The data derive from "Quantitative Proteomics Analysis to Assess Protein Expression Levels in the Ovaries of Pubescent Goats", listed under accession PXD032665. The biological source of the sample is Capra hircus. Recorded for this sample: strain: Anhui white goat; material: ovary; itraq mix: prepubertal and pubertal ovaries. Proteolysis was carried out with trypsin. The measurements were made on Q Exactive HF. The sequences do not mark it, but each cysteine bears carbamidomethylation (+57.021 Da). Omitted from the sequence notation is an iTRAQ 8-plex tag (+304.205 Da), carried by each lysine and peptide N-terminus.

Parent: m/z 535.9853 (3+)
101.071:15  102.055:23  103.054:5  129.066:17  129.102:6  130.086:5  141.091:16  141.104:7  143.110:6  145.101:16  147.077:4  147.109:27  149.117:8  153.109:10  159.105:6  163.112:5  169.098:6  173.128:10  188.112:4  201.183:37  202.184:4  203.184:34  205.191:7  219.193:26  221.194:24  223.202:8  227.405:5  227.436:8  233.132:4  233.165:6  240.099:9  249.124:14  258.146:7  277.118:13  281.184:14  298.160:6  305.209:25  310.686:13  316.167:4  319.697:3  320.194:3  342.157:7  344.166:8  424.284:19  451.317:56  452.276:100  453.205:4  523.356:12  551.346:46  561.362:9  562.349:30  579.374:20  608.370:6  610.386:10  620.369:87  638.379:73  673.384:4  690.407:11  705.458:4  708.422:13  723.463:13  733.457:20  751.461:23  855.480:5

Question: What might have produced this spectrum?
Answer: FVSLFEQK (near certain)

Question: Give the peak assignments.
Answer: 101.071 -> immonium Q, 102.055 -> immonium E, 249.124 -> internal-FE-CO, 277.118 -> internal-FE, 305.209 -> intact tag, 424.284 -> a1, 451.317 -> y1, 452.276 -> b1, 523.356 -> a2, 551.346 -> b2, 561.362 -> y2-H2O, 562.349 -> y2-NH3, 579.374 -> y2, 610.386 -> a3, 620.369 -> b3-H2O, 638.379 -> b3, 690.407 -> y3-H2O, 708.422 -> y3, 723.463 -> a4, 733.457 -> b4-H2O, 751.461 -> b4, 855.480 -> y4

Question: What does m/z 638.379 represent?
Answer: Ion b3 is the peak at m/z 638.379: the first 3 residues (FVS), charge 1+.

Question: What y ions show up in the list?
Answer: y1, y2, y3 and y4.